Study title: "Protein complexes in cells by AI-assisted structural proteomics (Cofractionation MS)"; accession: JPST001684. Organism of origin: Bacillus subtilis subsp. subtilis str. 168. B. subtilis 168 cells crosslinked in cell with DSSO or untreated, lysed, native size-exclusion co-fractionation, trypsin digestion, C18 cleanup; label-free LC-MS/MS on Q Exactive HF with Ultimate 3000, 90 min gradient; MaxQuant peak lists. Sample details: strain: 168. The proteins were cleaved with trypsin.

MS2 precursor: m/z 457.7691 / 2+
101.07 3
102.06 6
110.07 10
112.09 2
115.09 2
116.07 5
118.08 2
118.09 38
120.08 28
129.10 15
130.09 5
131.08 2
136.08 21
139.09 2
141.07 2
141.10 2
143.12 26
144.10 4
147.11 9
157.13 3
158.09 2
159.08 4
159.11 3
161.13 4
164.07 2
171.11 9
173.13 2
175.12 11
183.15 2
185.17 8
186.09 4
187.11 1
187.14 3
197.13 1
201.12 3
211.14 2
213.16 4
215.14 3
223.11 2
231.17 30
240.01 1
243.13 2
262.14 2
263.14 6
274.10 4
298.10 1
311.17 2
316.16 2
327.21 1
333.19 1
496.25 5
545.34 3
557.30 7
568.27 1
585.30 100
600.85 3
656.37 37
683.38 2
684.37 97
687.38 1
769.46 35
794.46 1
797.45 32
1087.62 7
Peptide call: RIGEEVLV, high
Mods: none
Formula: C40H71N11O13
Calculated monoisotopic mass: 913.5233 Da
Precursor error: +0.4 ppm
Bonds covered: 4 of 7
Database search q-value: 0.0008
Species: Bacillus subtilis
Order not shown by the fragments: R1-G3
Assigned peaks:
- immonium E, 102.06
- immonium R-17, 112.09
- y1, 118.09
- internal IG-28, 143.12
- internal IG, 171.11
- y2-18, 213.16
- y2, 231.17
- b3, 327.21
- a5, 557.30
- b5-17, 568.27
- b5, 585.30
- a6, 656.37
- b6, 684.37
- a7, 769.46
- b7, 797.45